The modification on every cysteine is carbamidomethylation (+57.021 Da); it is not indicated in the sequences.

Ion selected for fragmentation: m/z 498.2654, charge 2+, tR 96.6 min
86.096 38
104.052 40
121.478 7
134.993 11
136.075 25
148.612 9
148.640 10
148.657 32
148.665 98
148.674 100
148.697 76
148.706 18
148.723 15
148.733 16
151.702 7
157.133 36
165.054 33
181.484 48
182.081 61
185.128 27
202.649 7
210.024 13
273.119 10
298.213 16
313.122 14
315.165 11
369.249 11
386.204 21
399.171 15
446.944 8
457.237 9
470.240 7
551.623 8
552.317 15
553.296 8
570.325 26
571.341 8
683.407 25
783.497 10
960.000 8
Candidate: AIIASNIMY
Chance of being right: 99%
Also possible: -
Molecular formula: C45H74N10O13S; Explained intensity: 40%; Bond coverage: 6 of 8; Neutral mass: 994.516 Da; Order not fixed by the main ion series: A1-I2, S5-N6
Fragment ions:
86.096 38 Imm-L/I
104.052 40 Imm-M
121.478 7 ?
134.993 11 ?
136.075 25 Imm-Y
148.612 9 ?
148.640 10 ?
148.657 32 ?
148.665 98 ?
148.674 100 ?
148.697 76 ?
148.706 18 ?
148.723 15 ?
148.733 16 ?
151.702 7 ?
157.133 36 a2
165.054 33 ?
181.484 48 ?
182.081 61 y1
185.128 27 b2
202.649 7 ?
210.024 13 ?
273.119 10 ASN internal
298.213 16 b3
313.122 14 y2
315.165 11 SNI internal
369.249 11 b4
386.204 21 IASN internal
399.171 15 ?
446.944 8 ?
457.237 9 ?
470.240 7 ?
551.623 8 ?
552.317 15 b6-H2O
553.296 8 b6-NH3
570.325 26 b6
571.341 8 ?
683.407 25 b7
783.497 10 ?
960.000 8 ?

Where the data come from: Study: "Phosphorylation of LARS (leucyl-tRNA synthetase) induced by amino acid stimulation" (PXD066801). The sample was obtained from Homo sapiens. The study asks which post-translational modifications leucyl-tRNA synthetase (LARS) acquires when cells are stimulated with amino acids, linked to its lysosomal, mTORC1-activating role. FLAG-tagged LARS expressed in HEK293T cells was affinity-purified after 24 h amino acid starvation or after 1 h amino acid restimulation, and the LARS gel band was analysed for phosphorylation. Sample conditions: strain: HEK293T; material: cells; genotype: overexpression of FLAG-tagged LARS; extract: anti-FLAG affinity purification, in-gel digest of LARS band. The proteins underwent trypsin digestion. MS instrument: Orbitrap Eclipse.